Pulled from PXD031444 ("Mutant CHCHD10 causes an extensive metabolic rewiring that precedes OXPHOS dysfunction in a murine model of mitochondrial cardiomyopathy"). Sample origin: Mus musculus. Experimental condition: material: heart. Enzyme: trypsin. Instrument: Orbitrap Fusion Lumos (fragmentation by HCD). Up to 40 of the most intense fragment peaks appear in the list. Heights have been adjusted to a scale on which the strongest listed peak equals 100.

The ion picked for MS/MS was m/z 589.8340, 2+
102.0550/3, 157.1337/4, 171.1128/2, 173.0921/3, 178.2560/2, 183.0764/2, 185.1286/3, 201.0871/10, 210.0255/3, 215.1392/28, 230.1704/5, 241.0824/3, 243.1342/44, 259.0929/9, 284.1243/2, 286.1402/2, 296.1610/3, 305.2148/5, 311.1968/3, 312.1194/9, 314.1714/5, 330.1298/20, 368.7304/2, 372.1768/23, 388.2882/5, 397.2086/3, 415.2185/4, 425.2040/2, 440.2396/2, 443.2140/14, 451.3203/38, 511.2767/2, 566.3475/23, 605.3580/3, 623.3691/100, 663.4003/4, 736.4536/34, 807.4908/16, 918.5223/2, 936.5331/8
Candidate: IEEALGDK(tmtpro)
ID confidence: confident, 99%
Formula: C45[13C]7H88N10[15N]2O18
Calculated mass: 1177.6515 Da
Matched intensity: 93%
Backbone bonds with an ion: 6 of 7
Observed mass: 1177.653 Da
Residues the ladder does not order: I1-E2
Annotated peaks:
y1	451.3203
y2	566.3475
y3	623.3691
y4	736.4536
y4(2+)	368.7304
y5	807.4908
y6	936.5331
b2	243.1342
b3	372.1768
b4	443.2140
y3-18	605.3580
y6-18	918.5223
b4-18	425.2040
a2	215.1392
a4	415.2185
int(AL-28)	157.1337
int(LG)	171.1128
int(EA-28)	173.0921
int(EA-18)	183.0764
int(AL)	185.1286
int(EA)	201.0871
int(EE-18)	241.0824
int(EE)	259.0929
int(LGD)	286.1402
int(EAL-18)	296.1610
int(EEA-18)	312.1194
int(EAL)	314.1714
int(EEA)	330.1298
Imm-E	102.0550
cleaved tag	305.2148